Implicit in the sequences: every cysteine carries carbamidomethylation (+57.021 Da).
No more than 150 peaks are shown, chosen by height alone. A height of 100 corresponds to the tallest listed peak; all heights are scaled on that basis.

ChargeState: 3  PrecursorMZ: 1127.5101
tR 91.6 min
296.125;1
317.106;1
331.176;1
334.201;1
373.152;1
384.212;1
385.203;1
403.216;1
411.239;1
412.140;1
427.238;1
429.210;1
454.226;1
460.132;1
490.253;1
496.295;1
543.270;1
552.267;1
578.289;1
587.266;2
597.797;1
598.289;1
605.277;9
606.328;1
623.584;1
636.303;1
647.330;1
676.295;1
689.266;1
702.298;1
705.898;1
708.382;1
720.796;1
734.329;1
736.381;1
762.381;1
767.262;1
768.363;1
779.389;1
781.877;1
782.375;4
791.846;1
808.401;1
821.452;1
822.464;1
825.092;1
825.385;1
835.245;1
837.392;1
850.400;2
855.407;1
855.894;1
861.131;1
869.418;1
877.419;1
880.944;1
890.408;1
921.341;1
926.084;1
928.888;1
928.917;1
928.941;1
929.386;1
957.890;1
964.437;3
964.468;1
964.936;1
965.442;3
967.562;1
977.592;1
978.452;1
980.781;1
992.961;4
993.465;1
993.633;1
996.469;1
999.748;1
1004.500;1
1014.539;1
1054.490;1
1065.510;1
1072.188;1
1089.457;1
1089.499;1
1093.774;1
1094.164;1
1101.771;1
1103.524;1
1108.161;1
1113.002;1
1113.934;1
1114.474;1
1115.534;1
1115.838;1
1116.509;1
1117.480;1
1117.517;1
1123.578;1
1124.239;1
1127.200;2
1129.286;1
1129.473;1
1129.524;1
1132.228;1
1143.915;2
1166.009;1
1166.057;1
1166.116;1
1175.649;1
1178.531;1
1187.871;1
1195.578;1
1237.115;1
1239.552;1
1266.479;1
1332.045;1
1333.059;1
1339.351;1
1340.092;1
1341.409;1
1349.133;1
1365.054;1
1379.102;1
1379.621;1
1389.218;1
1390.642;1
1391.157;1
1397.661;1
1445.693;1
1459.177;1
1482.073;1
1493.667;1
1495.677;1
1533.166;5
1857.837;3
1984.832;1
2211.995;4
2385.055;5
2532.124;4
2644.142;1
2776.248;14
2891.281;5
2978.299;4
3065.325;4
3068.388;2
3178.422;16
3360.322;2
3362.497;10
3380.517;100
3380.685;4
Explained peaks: y4+ at 496.295; y6+ +PD at 708.382; y7+ +L at 821.452; y7++ at 411.239; y9+ +ED at 1065.510; y10++ +E at 597.797; y11++ +V at 647.330; y14++ +PGD at 781.877; y15++ +M[Oxidation] at 855.407; y16++ +F at 928.917; y17++ +A at 964.437; y18++ +G at 992.961; y22+ at 2385.055; y23+ +F at 2532.124; y24++ +F at 1340.092; y25+ +P at 2776.248; y26+ +D at 2891.281; y27+ +S at 2978.299; y28+ +S at 3065.325; y28++ at 1533.166; y29+ +L at 3178.422; b4+ at 403.216; b5+ +S at 490.253; b6+ +D at 605.277; b9+ +PFF at 996.469; y12-H2O+ at 1390.642; y25-H2O++ at 1379.621; b4-H2O+ at 385.203; b6-H2O+ at 587.266; b9-H2O+ at 978.452; precursor+ at 3380.517; y17++ 13C at 964.936; y18++ 13C at 993.465
Candidate sequences:
#1 TTLSSDPFFGDDLGAFM[Oxidation]PGDVEEDLPDIHAR (probable)
Modified residues: oxidation on M17
Elemental formula: C148H218N36O53S
Monoisotopic mass: 3379.5191 Da
Mass error: -3.1 ppm
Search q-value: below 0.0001
From protein: Fibrinogen alpha chain (fga, A0A6P6JKQ0)
Order taken from the database: G10-L13, P18-D20, E23-D24, P26-D27, I28-R31

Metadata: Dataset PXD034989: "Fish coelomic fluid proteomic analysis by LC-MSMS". Digestion protease: trypsin. For these measurements the instrument was timsTOF Pro.